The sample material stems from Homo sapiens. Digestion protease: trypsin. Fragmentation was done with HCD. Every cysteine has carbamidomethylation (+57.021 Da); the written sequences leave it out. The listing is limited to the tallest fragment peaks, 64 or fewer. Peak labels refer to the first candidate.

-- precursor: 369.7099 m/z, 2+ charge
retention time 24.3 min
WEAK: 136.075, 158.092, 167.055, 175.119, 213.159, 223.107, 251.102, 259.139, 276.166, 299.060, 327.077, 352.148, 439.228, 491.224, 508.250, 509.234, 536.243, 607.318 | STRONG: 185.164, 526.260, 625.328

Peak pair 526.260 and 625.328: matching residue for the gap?
The peaks are 99.068 apart, matching valine (V) with residue mass 99.068.

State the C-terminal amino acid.
Residue: arginine (R).

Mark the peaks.
y1 +R at 175.119 | y2 +T at 276.166 | y3 +Y at 439.228 | y4 +S at 526.260 | y5 +V at 625.328 | b2 +IV at 213.159 | y1-17 at 158.092 | y2-17 at 259.139 | y4-18 at 508.250 | y4-17 at 509.234 | y5-18 at 607.318 | a2 at 185.164 | int(SY-28) at 223.107 | int(SY) at 251.102 | int(SYT) at 352.148 | imm(Y) at 136.075

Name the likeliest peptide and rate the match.
IVSYTR (0.98)

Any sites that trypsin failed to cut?
Missed sites: 0.

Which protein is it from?
Matrilysin (MMP7, P09237), residues 113 to 118 (shared; other genes: 3).

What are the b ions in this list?
b2.

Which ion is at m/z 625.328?
mz=625.328; ion=y5; description=the last 5 residues (VSYTR), charge 1+